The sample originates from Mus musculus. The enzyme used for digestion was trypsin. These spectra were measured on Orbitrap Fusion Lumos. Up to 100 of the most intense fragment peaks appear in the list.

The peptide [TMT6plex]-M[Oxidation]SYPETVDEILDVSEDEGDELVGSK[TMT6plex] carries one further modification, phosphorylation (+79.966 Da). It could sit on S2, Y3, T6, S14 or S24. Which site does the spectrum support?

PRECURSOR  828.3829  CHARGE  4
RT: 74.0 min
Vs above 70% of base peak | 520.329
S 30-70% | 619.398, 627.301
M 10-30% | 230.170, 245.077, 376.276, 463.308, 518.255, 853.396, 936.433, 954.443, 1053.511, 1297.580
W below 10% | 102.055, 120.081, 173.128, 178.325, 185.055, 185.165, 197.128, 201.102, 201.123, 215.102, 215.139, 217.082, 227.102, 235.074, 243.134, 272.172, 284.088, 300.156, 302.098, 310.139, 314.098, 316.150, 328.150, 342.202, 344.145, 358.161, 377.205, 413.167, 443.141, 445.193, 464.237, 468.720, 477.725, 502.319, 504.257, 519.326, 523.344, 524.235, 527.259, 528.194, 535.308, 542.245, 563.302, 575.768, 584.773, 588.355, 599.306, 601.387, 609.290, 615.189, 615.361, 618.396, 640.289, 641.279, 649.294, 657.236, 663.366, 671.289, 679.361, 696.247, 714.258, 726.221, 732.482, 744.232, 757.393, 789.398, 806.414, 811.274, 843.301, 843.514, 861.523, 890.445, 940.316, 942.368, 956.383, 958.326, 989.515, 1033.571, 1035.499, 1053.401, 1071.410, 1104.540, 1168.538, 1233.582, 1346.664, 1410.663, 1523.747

A fit to b6 at 954.443, b7 at 1053.511 and b9 at 1297.580 is obtained with S14 and not with T6. y2 at 463.308, y3 at 520.329 and y4 at 619.398 will fit S14 but will not fit S24. Ion evidence (b3 at 627.301, b5 at 853.396 and b6 at 954.443) fits S14, not Y3. The location is S14: [TMT6plex]-M[Oxidation]SYPETVDEILDVS[Phospho]EDEGDELVGSK[TMT6plex].

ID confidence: 99%
Peak assignments:
  376.276 y1
  463.308 y2
  520.329 y3
  619.398 y4
  732.482 y5
  861.523 y6
  1033.571 y8
  377.205 b1
  464.237 b2
  627.301 b3
  853.396 b5
  954.443 b6
  1053.511 b7
  1168.538 b8
  1297.580 b9
  1410.663 b10
  1523.747 b11
  502.319 y3-H2O
  601.387 y4-H2O
  843.514 y6-H2O
  563.302 b3-CH4SO
  609.290 b3-H2O
  789.398 b5-CH4SO
  890.445 b6-CH4SO
  936.433 b6-H2O
  989.515 b7-CH4SO
  1035.499 b7-H2O
  1104.540 b8-CH4SO
  1233.582 b9-CH4SO
  1346.664 b10-CH4SO
  599.306 a3
  173.128 int. TV-CO
  201.123 int. TV
  215.102 int. VD
  215.139 int. EI-CO
  217.082 int. DE-CO
  227.102 int. PE
  243.134 int. EI
  245.077 int. DE
  284.088 int. DEG-H2O
  302.098 int. DEG
  310.139 int. PET-H2O
  316.150 int. TVD
  328.150 int. PET
  342.202 int. ILD
  344.145 int. VDE
  358.161 int. DEI
  445.193 int. ETVD
  542.245 int. PETVD
  671.289 int. PETVDE
  102.055 immonium E
  230.170 whole tag